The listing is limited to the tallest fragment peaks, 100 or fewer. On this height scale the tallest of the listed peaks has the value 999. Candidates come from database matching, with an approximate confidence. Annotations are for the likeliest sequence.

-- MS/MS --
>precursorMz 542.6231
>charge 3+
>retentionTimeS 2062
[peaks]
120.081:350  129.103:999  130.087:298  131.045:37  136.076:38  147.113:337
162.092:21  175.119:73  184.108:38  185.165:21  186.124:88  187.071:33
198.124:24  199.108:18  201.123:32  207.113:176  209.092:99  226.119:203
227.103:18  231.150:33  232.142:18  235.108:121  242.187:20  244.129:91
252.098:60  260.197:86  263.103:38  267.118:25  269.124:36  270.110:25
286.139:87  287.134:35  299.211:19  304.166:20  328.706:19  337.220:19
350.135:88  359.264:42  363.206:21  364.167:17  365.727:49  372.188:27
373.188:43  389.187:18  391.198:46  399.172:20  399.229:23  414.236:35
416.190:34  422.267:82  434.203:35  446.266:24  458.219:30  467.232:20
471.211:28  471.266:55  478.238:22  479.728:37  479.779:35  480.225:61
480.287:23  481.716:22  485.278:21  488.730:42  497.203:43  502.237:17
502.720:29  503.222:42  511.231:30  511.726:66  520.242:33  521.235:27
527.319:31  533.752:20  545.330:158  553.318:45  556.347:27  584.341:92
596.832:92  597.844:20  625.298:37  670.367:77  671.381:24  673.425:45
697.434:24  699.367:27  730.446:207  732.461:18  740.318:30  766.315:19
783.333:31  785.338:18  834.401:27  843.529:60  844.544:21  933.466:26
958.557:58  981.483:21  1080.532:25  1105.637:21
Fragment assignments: 147.113 -> y1 +K, 260.197 -> y2 +I, 359.264 -> y3 +V, 545.330 -> y5 +GE, 673.425 -> y6 +K, 337.220 -> y6^2, 730.446 -> y7 +G, 365.727 -> y7^2, 843.529 -> y8 +L, 422.267 -> y8^2, 958.557 -> y9 +D, 479.779 -> y9^2, 553.318 -> y10^2 +F, 596.832 -> y11^2 +S, 670.367 -> y12^2 +F, 287.134 -> b2 +(carb)-DK, 434.203 -> b3 +F, 521.235 -> b4 +S, 783.333 -> b6 +FD, 129.103 -> y1-H2O, 130.087 -> y1-NH3, 242.187 -> y2-H2O, 527.319 -> y5-H2O, 328.706 -> y6-NH3^2, 471.266 -> y9-NH3^2, 269.124 -> b2-H2O, 270.110 -> b2-NH3, 416.190 -> b3-H2O, 209.092 -> b3-NH3^2, 503.222 -> b4-H2O, 625.298 -> b11-H2O^2, 131.045 -> a1, 186.124 -> int GK, 187.071 -> int GE, 207.113 -> int FS-CO, 235.108 -> int FS, 263.103 -> int FD, 286.139 -> int DLG, 350.135 -> int SFD, 372.188 -> int GKGE, 414.236 -> int DLGK, 497.203 -> int FSFD, 120.081 -> F immonium
Proposed peptide: (carb)-DKFSFDLGKGEVIK (very high, 99%)
Elemental formula: C74H116N18O23
Calculated mass: 1624.8461 Da
Precursor error: +0.9 ppm
Cleavages seen: 11 of 13
Precursor neutral mass: 1624.847 Da
Order taken from the database: D1-K2, G10-E11

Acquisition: This one is from Homo sapiens. Enzyme used for proteolysis: trypsin. The peptide ions were fragmented by HCD.